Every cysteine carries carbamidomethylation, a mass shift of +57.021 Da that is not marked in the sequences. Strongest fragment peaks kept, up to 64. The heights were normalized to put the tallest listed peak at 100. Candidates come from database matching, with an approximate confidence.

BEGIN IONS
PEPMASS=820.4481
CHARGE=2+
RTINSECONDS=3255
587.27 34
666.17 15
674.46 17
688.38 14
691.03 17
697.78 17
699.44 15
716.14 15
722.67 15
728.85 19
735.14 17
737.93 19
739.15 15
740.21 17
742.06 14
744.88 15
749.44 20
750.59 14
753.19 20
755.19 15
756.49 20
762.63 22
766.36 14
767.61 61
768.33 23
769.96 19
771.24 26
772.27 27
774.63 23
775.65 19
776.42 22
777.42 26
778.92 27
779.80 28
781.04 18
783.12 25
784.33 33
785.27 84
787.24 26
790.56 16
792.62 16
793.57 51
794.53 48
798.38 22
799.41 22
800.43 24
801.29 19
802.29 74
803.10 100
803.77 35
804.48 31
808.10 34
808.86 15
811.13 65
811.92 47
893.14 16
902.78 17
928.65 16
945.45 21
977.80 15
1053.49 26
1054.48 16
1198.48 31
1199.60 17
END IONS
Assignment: IIDVIVSQGGAPEVDK (prob. 0.50)
What each peak is: 587.27 is y5 | 772.27 is y8 | 740.21 is b7 | 1053.49 is b11 | 811.13 is precursor-H2O^2 | 1054.48 is b11+i

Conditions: Protease: trypsin. The data were collected using CID fragmentation. Expect fragment mass errors of up to 0.5 m/z.